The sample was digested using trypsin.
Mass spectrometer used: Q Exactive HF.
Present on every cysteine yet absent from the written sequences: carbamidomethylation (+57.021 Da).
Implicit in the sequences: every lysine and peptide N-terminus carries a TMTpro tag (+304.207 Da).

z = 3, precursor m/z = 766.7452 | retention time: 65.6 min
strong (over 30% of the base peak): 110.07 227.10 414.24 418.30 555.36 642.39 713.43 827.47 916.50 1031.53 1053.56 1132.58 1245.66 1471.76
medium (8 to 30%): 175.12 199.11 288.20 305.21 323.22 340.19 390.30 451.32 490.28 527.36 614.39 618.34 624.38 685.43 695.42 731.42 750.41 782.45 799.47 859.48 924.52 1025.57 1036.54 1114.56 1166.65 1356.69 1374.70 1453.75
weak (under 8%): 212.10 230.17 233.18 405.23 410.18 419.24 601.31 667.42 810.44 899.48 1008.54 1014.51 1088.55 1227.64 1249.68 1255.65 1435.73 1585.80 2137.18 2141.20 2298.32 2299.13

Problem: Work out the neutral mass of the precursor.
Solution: Neutral mass: 2297.214 Da; formula: (m/z − 1.00728) × 3.

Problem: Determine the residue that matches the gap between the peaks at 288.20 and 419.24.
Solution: Taking the difference yields 131.04, in agreement with methionine (M), residue mass 131.04.

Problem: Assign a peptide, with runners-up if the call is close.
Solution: IHSANPELTDGQIQAMLR
Reliability: 99%
Close rivals: none close

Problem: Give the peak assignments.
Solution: 175.12 y1, 288.20 y2, 419.24 y3, 490.28 y4, 618.34 y5, 731.42 y6, 859.48 y7, 916.50 y8, 1031.53 y9, 1132.58 y10, 1245.66 y11, 1374.70 y12, 1471.76 y13, 1585.80 y14, 418.30 b1, 555.36 b2, 642.39 b3, 713.43 b4, 827.47 b5, 414.24 b5++, 924.52 b6, 1053.56 b7, 1166.65 b8, 601.31 y5-NH3, 899.48 y8-NH3, 1014.51 y9-NH3, 1114.56 y10-H2O, 1227.64 y11-H2O, 1356.69 y12-H2O, 1453.75 y13-H2O, 624.38 b3-H2O, 695.42 b4-H2O, 810.44 b5-NH3, 405.23 b5-H2O++, 1036.54 b7-NH3, 1249.68 b9-H2O, 390.30 a1, 527.36 a2, 614.39 a3, 685.43 a4, 799.47 a5, 1025.57 a7, 199.11 internal-PE-CO, 212.10 internal-NP, 227.10 internal-PE, 340.19 internal-PEL, 410.18 internal-HSAN, 110.07 imm(H), 305.21 tag ion